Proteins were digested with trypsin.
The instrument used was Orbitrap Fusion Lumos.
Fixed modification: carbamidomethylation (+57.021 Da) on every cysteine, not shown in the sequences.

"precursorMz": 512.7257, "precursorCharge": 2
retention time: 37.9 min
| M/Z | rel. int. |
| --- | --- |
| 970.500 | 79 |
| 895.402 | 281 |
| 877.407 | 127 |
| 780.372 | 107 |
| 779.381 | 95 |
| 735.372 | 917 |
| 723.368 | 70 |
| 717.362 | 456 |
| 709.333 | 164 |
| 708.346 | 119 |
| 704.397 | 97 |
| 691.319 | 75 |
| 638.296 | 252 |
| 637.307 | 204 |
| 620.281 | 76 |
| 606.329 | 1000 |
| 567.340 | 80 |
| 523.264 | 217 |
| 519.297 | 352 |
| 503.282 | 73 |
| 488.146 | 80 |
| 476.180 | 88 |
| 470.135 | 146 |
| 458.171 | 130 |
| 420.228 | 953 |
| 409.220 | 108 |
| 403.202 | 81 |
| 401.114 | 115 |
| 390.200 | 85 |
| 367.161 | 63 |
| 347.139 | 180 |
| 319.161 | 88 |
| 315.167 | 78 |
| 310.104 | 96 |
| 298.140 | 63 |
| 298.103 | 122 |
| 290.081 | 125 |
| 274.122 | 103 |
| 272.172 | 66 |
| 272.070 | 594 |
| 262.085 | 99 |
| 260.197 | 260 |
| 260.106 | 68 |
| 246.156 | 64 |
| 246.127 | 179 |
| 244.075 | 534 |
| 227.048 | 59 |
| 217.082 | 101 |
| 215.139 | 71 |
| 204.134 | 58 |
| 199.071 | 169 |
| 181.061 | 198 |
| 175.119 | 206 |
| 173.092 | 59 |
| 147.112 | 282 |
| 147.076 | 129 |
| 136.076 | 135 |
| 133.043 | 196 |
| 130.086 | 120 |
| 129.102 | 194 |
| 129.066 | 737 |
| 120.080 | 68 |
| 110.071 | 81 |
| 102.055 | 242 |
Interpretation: ECESVCLK
Reliability: 0.99
Chemical formula: C40H69N11O16S2 | Monoisotopic mass: 1023.4365 Da | Error: +0.3 ppm | Explained intensity: 58% | Order not shown by the fragments: none
Matched peaks: a1 102.06, y1-H2O 129.10, y1-NH3 130.09, immonium C(cam) 133.04, y1 147.11, internal ES-H2O 199.07, internal ES 217.08, internal CL-CO 246.13, internal VC 260.11, y2 260.20, a2 262.09, b2-H2O 272.07, internal CL 274.12, b2 290.08, internal SVC 347.14, b3-H2O 401.11, y3-NH3 403.20, y3 420.23, internal CESV 476.18, b4-H2O 488.15, y4 519.30, y5 606.33, y6-H2O 717.36, y6 735.37, y7 895.40
Probable co-eluting peptide: EDAANNYAR/2 at m/z 512.23, with y1 175.12, y2 246.16, y3 409.22, y4 523.26, y5 637.31, y6 708.35, y7 779.38